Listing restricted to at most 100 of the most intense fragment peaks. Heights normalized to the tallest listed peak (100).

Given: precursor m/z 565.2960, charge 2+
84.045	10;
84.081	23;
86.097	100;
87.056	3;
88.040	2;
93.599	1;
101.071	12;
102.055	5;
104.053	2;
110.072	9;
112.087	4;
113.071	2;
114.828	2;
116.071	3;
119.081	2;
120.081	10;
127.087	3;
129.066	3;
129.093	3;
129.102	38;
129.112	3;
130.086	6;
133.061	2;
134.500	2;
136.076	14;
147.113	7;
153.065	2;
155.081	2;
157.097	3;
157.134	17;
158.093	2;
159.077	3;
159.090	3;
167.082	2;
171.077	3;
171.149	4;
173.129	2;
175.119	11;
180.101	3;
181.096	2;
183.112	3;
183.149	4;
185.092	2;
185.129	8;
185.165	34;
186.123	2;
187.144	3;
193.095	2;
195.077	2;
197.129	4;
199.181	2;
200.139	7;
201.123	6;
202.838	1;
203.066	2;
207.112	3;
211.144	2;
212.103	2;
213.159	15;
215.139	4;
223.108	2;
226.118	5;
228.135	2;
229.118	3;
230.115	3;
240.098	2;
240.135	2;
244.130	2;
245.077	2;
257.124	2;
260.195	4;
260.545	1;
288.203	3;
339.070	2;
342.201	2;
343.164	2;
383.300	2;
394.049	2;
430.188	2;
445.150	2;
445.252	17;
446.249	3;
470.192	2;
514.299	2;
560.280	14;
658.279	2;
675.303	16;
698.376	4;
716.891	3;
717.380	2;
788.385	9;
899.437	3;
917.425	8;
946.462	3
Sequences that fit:
1. IVELN[Deamidated]DGGVGR (0.70)
2. IVEIN[Deamidated]DGGVGR (0.25)
Annotation, assuming the first: 84.045 (E-H2O immonium), 86.097 (L/I immonium), 88.040 (D immonium), 102.055 (E immonium), 112.087 (R-NH3 immonium), 129.102 (internal-GV-CO), 129.112 (R immonium), 157.097 (internal-GV), 158.093 (y1-NH3), 175.119 (y1), 185.165 (a2), 201.123 (internal-VE-CO), 213.159 (b2), 229.118 (internal-VE), 342.201 (b3), 445.252 (y5), 560.280 (y6), 658.279 (y7-NH3), 675.303 (y7), 788.385 (y8), 917.425 (y9)

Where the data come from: The proteins were cleaved with trypsin. The instrument was Q Exactive, and the fragmentation method was HCD.